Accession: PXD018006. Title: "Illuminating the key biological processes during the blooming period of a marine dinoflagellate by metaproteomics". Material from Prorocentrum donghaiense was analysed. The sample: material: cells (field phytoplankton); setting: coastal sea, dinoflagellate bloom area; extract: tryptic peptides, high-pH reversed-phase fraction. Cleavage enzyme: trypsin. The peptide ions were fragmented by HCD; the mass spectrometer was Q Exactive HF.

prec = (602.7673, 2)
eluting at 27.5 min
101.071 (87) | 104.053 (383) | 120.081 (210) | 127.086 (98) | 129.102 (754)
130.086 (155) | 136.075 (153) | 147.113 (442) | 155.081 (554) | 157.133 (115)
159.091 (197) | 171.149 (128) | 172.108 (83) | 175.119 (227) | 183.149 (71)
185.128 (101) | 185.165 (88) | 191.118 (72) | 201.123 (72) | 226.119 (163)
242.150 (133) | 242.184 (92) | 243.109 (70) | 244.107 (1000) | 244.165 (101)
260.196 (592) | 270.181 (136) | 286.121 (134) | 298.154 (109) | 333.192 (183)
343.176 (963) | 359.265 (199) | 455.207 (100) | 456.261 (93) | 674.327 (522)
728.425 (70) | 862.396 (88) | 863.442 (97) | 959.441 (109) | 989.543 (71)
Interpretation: GGMPGMPGMQNK, 90%
Molecular formula: C48H81N15O15S3; Monoisotopic mass: 1203.5199 Da; Mass error: +0.1 ppm; Explained intensity: 28%; Bonds covered: 4 of 11; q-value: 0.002; Observed mass: 1203.520 Da
Fragment ions:
147.113  y1+
674.327  y6+
862.396  y8+
959.441  y9+
129.102  y1-H2O+
130.086  y1-NH3+
101.071  imm(Q)
104.053  imm(M)